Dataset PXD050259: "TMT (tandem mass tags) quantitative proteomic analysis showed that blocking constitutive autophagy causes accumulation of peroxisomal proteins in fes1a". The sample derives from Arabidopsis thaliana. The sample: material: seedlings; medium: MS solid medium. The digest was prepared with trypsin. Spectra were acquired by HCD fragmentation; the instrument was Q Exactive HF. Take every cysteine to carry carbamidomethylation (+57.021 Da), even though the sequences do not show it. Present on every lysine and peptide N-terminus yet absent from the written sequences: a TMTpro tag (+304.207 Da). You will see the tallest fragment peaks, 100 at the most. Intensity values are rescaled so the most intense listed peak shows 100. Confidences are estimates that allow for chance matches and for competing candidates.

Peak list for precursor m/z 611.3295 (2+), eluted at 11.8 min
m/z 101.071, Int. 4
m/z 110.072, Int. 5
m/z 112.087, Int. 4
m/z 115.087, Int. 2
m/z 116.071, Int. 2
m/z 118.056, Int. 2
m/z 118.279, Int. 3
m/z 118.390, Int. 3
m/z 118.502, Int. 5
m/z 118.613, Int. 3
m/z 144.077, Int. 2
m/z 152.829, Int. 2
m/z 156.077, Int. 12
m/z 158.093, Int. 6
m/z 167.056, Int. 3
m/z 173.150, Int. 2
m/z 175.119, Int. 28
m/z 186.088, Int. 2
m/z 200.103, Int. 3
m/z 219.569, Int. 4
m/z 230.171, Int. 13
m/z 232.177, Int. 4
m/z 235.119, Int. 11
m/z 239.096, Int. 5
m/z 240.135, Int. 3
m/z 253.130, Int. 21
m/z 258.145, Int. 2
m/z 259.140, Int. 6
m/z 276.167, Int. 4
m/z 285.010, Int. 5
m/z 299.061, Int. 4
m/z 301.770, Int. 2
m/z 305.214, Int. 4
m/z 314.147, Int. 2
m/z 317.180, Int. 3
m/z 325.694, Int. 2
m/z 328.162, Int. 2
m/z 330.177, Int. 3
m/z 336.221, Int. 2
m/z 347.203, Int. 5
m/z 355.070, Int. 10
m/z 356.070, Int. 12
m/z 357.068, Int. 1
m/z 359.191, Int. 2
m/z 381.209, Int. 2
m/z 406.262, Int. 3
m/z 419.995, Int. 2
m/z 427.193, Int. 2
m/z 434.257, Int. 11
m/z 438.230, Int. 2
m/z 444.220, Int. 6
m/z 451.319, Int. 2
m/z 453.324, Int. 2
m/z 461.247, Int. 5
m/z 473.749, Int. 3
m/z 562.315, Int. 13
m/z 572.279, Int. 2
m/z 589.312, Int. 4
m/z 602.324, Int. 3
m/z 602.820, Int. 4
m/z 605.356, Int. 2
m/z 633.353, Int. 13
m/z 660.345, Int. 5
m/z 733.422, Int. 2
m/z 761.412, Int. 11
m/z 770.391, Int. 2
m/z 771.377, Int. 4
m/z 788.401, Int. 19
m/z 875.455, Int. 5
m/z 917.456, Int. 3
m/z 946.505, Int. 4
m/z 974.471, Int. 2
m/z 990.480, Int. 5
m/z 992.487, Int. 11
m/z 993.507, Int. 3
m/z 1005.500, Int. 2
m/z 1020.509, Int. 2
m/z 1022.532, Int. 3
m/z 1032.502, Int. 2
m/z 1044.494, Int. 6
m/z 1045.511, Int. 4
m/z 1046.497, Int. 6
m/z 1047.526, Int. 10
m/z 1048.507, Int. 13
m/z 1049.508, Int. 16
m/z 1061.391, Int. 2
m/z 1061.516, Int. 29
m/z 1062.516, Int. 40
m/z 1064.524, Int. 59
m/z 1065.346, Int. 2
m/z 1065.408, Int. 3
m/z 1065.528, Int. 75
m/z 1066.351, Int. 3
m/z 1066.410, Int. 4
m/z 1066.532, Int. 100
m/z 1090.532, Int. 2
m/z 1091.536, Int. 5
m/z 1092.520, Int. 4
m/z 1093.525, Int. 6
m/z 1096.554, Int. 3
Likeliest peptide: EQAQNATR
Chance of being right: 0.99
Modifications: only the fixed ones
Calculated mass: 1220.6434 Da
Mass error: +0.9 ppm
Explained intensity: 23%
Bond coverage: 7 of 7
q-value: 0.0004
From protein: NEDD8-conjugating enzyme Ubc12 (RCE1, Q9SDY5)
Protein positions: 13-20
Organism: Arabidopsis thaliana
Residues the ladder does not order: none
Peak identities: 101.071 -> immonium Q; 112.087 -> immonium R-NH3; 158.093 -> y1-NH3; 175.119 -> y1; 259.140 -> y2-NH3; 276.167 -> y2; 305.214 -> tag ion; 314.147 -> internal AQN; 328.162 -> internal QAQ; 330.177 -> y3-NH3; 347.203 -> y3; 406.262 -> a1; 434.257 -> b1; 444.220 -> y4-NH3; 461.247 -> y4; 562.315 -> b2; 572.279 -> y5-NH3; 602.324 -> p-H2O++; 602.820 -> p-NH3++; 605.356 -> a3; 633.353 -> b3; 660.345 -> y6; 733.422 -> a4; 761.412 -> b4; 770.391 -> y7-H2O; 771.377 -> y7-NH3; 788.401 -> y7; 875.455 -> b5